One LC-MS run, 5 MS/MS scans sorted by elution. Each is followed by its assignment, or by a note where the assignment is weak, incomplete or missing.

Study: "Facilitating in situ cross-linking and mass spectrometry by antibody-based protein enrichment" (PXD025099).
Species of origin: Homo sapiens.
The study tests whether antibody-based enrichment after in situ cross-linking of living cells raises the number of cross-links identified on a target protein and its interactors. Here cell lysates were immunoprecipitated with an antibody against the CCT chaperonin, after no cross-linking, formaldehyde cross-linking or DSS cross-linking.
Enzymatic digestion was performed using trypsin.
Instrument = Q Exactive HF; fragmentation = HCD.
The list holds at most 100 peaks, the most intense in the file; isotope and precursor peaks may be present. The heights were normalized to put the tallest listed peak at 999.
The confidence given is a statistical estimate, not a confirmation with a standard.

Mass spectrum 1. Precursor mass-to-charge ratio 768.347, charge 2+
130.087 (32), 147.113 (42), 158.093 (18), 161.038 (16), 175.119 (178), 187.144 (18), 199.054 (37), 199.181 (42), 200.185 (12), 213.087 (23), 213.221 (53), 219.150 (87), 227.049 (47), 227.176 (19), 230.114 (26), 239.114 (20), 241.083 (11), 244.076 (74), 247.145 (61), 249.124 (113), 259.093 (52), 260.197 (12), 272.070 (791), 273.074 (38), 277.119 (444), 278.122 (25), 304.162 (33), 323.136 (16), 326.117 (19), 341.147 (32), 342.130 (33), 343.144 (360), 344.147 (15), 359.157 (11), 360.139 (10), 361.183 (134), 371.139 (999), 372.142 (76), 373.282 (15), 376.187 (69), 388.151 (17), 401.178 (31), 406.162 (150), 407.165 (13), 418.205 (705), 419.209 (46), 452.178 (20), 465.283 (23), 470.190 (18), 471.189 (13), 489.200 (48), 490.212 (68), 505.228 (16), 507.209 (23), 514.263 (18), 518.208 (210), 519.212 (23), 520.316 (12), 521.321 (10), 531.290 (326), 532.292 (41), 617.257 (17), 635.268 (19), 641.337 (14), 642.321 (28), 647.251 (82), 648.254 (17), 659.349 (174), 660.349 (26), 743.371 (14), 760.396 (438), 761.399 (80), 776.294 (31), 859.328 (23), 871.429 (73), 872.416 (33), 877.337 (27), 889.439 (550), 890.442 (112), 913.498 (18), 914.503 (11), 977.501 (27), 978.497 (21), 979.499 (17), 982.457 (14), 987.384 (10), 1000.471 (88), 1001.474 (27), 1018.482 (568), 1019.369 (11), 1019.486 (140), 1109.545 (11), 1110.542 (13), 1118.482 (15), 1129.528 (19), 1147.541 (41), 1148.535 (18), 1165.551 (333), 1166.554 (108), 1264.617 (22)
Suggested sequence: C[Carbamidomethyl]Q[Ammonia-loss]VFEETQIGGER
Posterior probability: 90%
Other candidates: -
Elemental formula: C64H98N18O24S | Bonds covered: 11 of 12 | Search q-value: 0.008 | Neutral mass: 1534.679 Da
Peak assignments: 158.093 = y1-NH3, 175.119 = y1, 219.150 = internal-VF-CO, 230.114 = internal-TQ, 241.083 = internal-EE-H2O, 244.076 = a2, 247.145 = internal-VF, 249.124 = internal-FE-CO, 259.093 = internal-EE, 272.070 = b2, 273.074 = b2 isotope, 277.119 = internal-FE, 278.122 = internal-FE isotope, 304.162 = y2, 341.147 = internal-ETQ-H2O, 342.130 = internal-EET-H2O, 343.144 = a3, 344.147 = a3 isotope, 359.157 = internal-ETQ, 360.139 = internal-EET, 361.183 = y3, 371.139 = b3, 372.142 = b3 isotope, 376.187 = internal-VFE, 388.151 = internal-FEE-H2O, 401.178 = y4-NH3, 406.162 = internal-FEE, 407.165 = internal-FEE isotope, 418.205 = y4, 419.209 = y4 isotope, 490.212 = a4, 505.228 = internal-VFEE, 507.209 = internal-FEET, 514.263 = y5-NH3, 518.208 = b4, 519.212 = b4 isotope, 531.290 = y5, 532.292 = y5 isotope, 641.337 = y6-H2O, 642.321 = y6-NH3, 647.251 = b5, 648.254 = b5 isotope, 659.349 = y6, 660.349 = y6 isotope, 743.371 = y7-NH3, 760.396 = y7, 761.399 = y7 isotope, 776.294 = b6, 859.328 = b7-H2O, 871.429 = y8-H2O, 872.416 = y8-NH3, 877.337 = b7, 889.439 = y8, 890.442 = y8 isotope, 987.384 = b8-H2O, 1000.471 = y9-H2O, 1001.474 = y9-H2O isotope, 1018.482 = y9, 1019.486 = y9 isotope, 1118.482 = b9, 1147.541 = y10-H2O, 1148.535 = y10-H2O isotope, 1165.551 = y10, 1166.554 = y10 isotope, 1264.617 = y11

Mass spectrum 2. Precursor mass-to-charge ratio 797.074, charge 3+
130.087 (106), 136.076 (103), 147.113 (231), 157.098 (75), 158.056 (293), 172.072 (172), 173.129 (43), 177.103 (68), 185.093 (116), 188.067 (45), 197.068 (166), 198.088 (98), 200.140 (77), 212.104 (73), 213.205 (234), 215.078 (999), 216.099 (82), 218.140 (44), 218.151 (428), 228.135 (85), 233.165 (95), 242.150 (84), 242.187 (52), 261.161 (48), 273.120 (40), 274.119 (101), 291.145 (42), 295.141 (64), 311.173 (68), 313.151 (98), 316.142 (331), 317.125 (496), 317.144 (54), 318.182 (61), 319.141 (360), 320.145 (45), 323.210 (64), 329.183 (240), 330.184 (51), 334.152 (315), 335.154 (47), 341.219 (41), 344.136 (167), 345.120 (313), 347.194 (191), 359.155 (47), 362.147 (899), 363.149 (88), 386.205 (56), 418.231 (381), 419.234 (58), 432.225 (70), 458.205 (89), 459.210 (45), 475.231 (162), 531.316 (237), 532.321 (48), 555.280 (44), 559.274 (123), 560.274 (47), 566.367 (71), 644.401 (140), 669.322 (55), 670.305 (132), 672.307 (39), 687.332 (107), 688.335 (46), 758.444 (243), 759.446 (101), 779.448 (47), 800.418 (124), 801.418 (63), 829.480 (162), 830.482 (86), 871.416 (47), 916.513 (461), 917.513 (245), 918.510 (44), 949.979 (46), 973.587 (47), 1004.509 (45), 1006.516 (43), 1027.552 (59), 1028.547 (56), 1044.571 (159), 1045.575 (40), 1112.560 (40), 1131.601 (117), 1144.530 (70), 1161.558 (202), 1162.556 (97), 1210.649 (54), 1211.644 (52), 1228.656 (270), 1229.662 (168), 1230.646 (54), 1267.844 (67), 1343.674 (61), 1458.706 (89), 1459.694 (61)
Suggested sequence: [Carbamyl]-NGFIQSLKDDPSQSANLLAEAK
Posterior probability: 85%
Other candidates: something unlisted (prob. 15%)
Elemental formula: C102H165N29O37 | Bonds covered: 18 of 21 | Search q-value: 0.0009 | Neutral mass: 2388.200 Da
Peak assignments: 130.087 = y1-NH3, 147.113 = y1, 157.098 = internal-PS-CO, 158.056 = b1, 185.093 = internal-PS, 197.068 = b2-H2O, 198.088 = internal-QS-H2O, 200.140 = y2-H2O, 215.078 = b2, 216.099 = internal-QS, 218.151 = y2, 228.135 = internal-NL, 233.165 = internal-FI-CO, 242.150 = internal-IQ, 242.187 = internal-LK, 261.161 = internal-FI, 273.120 = internal-SAN, 295.141 = internal-PSQ-H2O, 313.151 = internal-PSQ, 318.182 = internal-GFI, 329.183 = y3-H2O, 330.184 = y3-H2O isotope, 334.152 = a3, 335.154 = a3 isotope, 341.219 = internal-NLL, 344.136 = b3-H2O, 345.120 = b3-NH3, 347.194 = y3, 359.155 = internal-KDD, 362.147 = b3, 363.149 = b3 isotope, 386.205 = internal-SANL, 418.231 = y4, 419.234 = y4 isotope, 458.205 = b4-NH3, 459.210 = b4-NH3 isotope, 475.231 = b4, 531.316 = y5, 532.321 = y5 isotope, 644.401 = y6, 672.307 = b6-H2O, 758.444 = y7, 759.446 = y7 isotope, 829.480 = y8, 830.482 = y8 isotope, 916.513 = y9, 917.513 = y9 isotope, 918.510 = y9 2nd isotope, 1027.552 = y10-NH3, 1028.547 = y10-NH3 isotope, 1044.571 = y10, 1045.575 = y10 isotope, 1131.601 = y11, 1144.530 = b10-NH3, 1161.558 = b10, 1162.556 = b10 isotope, 1210.649 = y12-H2O, 1211.644 = y12-H2O isotope, 1228.656 = y12, 1229.662 = y12 isotope, 1343.674 = y13, 1458.706 = y14

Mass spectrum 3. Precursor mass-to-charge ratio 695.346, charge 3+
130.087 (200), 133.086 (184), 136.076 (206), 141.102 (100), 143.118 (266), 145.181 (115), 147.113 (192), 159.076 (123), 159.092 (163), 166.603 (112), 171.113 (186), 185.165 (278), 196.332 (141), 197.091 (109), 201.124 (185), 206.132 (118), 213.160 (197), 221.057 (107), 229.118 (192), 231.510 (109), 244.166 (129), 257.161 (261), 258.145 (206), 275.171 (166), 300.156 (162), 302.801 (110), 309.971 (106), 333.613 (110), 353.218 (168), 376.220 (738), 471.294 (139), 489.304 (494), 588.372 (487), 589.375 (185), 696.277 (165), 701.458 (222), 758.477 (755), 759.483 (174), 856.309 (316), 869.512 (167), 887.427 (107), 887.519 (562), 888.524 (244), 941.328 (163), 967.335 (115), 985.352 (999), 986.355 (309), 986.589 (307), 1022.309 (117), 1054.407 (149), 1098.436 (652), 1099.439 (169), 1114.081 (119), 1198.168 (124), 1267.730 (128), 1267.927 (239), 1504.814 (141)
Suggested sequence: LGGTIDDC[Carbamidomethyl]ELVEGLVLTQK and an aluminium ion in place of three protons (+23.958 Da), position not fixed by the fragments
Posterior probability: 90%
Other candidates: -
Neutral mass: 2083.016 Da
Peak assignments: 130.087 = y1-NH3, 143.118 = a2, 147.113 = y1, 159.076 = internal-GT, 171.113 = b2, 185.165 = internal-LV-CO, 201.124 = internal-VE-CO, 213.160 = internal-LV, 229.118 = internal-VE, 257.161 = y2-H2O, 258.145 = y2-NH3, 275.171 = y2, 300.156 = internal-EGL, 376.220 = y3, 471.294 = y4-H2O, 489.304 = y4, 588.372 = y5, 589.375 = y5 isotope, 701.458 = y6, 758.477 = y7, 759.483 = y7 isotope, 856.309 = b8, 869.512 = y8-H2O, 887.519 = y8, 888.524 = y8 isotope, 967.335 = b9-H2O, 985.352 = b9, 986.355 = b9 isotope, 986.589 = y9, 1098.436 = b10, 1099.439 = b10 isotope

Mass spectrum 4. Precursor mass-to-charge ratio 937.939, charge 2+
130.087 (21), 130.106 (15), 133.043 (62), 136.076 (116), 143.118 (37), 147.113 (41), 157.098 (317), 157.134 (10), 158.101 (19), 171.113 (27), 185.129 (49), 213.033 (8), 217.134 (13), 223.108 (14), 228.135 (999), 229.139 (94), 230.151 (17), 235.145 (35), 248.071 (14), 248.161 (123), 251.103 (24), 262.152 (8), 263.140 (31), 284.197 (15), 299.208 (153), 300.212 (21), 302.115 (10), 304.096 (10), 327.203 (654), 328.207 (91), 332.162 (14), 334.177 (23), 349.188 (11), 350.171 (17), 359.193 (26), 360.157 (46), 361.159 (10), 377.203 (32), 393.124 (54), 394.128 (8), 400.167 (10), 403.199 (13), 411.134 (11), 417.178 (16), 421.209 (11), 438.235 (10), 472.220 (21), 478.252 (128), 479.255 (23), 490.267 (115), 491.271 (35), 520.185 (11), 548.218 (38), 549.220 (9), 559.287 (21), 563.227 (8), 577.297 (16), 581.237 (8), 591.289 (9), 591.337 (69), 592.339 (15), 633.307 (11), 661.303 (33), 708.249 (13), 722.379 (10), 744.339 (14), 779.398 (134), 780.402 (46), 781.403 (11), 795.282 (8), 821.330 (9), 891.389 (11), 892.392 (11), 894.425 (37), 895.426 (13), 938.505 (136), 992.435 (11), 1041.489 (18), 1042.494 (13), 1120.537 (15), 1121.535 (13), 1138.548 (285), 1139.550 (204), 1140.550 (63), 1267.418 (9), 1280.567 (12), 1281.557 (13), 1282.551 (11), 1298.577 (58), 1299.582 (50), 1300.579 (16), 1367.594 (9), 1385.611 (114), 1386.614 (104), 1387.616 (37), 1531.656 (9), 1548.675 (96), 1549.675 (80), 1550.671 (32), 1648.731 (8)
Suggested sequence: [Carbamyl]-IAVYSC[Carbamidomethyl]PFDGMITETK
Posterior probability: 90%
Other candidates: -
Elemental formula: C82H127N19O27S2 | Bonds covered: 15 of 15 | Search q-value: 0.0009 | Neutral mass: 1873.863 Da
Peak assignments: 130.087 = y1-NH3, 133.043 = immonium C(cam), 136.076 = immonium Y, 143.118 = internal-AV-CO, 147.113 = y1, 157.098 = b1, 158.101 = b1 isotope, 171.113 = internal-AV, 223.108 = internal-YS-CO, 228.135 = b2, 229.139 = b2 isotope, 230.151 = y2-H2O, 235.145 = internal-VY-CO, 248.071 = internal-SC[Carbamidomethyl], 248.161 = y2, 251.103 = internal-YS, 263.140 = internal-VY, 299.208 = a3, 300.212 = a3 isotope, 304.096 = internal-DGM, 327.203 = b3, 328.207 = b3 isotope, 332.162 = internal-VYS-H2O, 334.177 = internal-AVY, 350.171 = internal-VYS, 359.193 = y3-H2O, 360.157 = internal-PFD, 361.159 = internal-PFD isotope, 377.203 = y3, 393.124 = internal-YSC[Carbamidomethyl]-H2O, 394.128 = internal-YSC[Carbamidomethyl]-H2O isotope, 403.199 = internal-GMIT, 411.134 = internal-YSC[Carbamidomethyl], 417.178 = internal-PFDG, 421.209 = internal-AVYS, 478.252 = y4, 479.255 = y4 isotope, 490.267 = b4, 491.271 = b4 isotope, 520.185 = internal-C[Carbamidomethyl]PFD, 548.218 = internal-PFDGM, 549.220 = internal-PFDGM isotope, 559.287 = b5-H2O, 577.297 = b5, 591.337 = y5, 592.339 = y5 isotope, 661.303 = internal-PFDGMI, 722.379 = y6, 779.398 = y7, 780.402 = y7 isotope, 781.403 = y7 2nd isotope, 894.425 = y8, 895.426 = y8 isotope, 1041.489 = y9, 1042.494 = y9 isotope, 1120.537 = y10-H2O, 1121.535 = y10-H2O isotope, 1138.548 = y10, 1139.550 = y10 isotope, 1140.550 = y10 2nd isotope, 1280.567 = y11-H2O, 1281.557 = y11-NH3, 1282.551 = y11-NH3 isotope, 1298.577 = y11, 1299.582 = y11 isotope, 1300.579 = y11 2nd isotope, 1367.594 = y12-H2O, 1385.611 = y12, 1386.614 = y12 isotope, 1387.616 = y12 2nd isotope, 1531.656 = y13-NH3, 1548.675 = y13, 1549.675 = y13 isotope, 1550.671 = y13 2nd isotope

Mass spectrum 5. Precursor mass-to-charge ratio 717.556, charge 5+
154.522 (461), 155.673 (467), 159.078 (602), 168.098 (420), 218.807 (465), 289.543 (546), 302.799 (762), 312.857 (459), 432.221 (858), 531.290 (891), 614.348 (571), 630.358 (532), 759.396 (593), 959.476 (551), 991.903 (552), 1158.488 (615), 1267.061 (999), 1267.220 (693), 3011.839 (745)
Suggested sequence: ASGATILSTLANLEGEETFEAAM[Oxidation]LGQAEEVVQER via the M+3 peak
Posterior probability: 45%
Other candidates: ASGATILSTLAN[Deamidated]LEGEETFEAAM[Oxidation]LGQAEEVVQER via the M+2 peak (prob. 10%); something unlisted (prob. 45%)
Either deamidation, or the instrument picked a heavier isotope.
Neutral mass: 3582.744 Da (M+3 peak)
Peak assignments for the first candidate: 159.078 = b2, 432.221 = y3, 531.290 = y4, 614.348 = b7, 630.358 = y5, 759.396 = y6, 959.476 = y8